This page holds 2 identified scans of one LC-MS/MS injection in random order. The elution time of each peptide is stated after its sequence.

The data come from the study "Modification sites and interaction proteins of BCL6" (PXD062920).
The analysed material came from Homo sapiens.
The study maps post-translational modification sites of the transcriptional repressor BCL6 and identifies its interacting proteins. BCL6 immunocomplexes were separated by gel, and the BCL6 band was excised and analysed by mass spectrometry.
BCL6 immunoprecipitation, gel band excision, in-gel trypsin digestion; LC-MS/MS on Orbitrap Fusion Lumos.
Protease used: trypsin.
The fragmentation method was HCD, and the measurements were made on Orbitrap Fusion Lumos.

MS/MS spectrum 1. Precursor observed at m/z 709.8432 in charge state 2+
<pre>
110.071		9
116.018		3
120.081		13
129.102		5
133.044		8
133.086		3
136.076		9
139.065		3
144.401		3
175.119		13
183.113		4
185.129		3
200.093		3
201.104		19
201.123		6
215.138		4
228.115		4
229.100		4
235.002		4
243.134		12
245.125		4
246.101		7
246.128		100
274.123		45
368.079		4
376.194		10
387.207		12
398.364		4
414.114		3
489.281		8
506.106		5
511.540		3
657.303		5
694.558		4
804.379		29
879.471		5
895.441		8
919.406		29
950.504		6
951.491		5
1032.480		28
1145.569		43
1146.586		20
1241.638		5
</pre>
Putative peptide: C[+57.0215]ILLDFMYTSR (confidence 99%)
Explained peaks: [(120.081, "immonium F"), (133.044, "a1+"), (136.076, "immonium Y"), (175.119, "y1+"), (245.125, "y2-NH3+"), (246.128, "a2+"), (274.123, "b2+"), (387.207, "b3+"), (657.303, "y5+"), (804.379, "y6+"), (919.406, "y7+"), (1032.480, "y8+"), (1145.569, "y9+"), (1241.638, "y10-NH3+")]
Elution time: 48.2 minutes

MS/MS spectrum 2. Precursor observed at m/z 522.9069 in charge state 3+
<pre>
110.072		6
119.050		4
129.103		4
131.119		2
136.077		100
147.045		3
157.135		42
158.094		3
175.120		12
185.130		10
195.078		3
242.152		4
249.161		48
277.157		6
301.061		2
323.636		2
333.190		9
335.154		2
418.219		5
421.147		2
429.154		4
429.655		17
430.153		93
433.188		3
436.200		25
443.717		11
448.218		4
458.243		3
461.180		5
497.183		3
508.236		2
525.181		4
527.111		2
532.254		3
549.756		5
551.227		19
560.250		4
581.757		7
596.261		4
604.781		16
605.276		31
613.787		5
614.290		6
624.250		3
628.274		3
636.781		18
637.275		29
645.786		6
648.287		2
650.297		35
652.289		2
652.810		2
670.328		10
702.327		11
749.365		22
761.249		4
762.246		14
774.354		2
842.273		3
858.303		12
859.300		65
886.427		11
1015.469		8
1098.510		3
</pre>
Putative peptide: YLQM[+15.9949]EHVVDTC[+57.0215]R (confidence 99%)
Explained peaks: [(110.072, "immonium H"), (136.077, "immonium Y"), (158.094, "y1-NH3+"), (175.120, "y1+"), (242.152, "int LQ"), (249.161, "a2+"), (277.157, "b2+"), (335.154, "y2+"), (436.200, "y3+"), (443.717, "y7++"), (508.236, "y8++"), (549.756, "y9-CH4SO++"), (551.227, "y4+"), (581.757, "y9++"), (613.787, "y10-CH4SO++"), (614.290, "y10-CH4SO++ M+1"), (636.781, "y10-H2O++"), (637.275, "y10-NH3++"), (645.786, "y10++"), (650.297, "y5+"), (670.328, "y11-CH4SO++"), (702.327, "y11++"), (749.365, "y6+"), (886.427, "y7+"), (1015.469, "y8+"), (1098.510, "y9-CH4SO+")]
Elution time: 10.1 minutes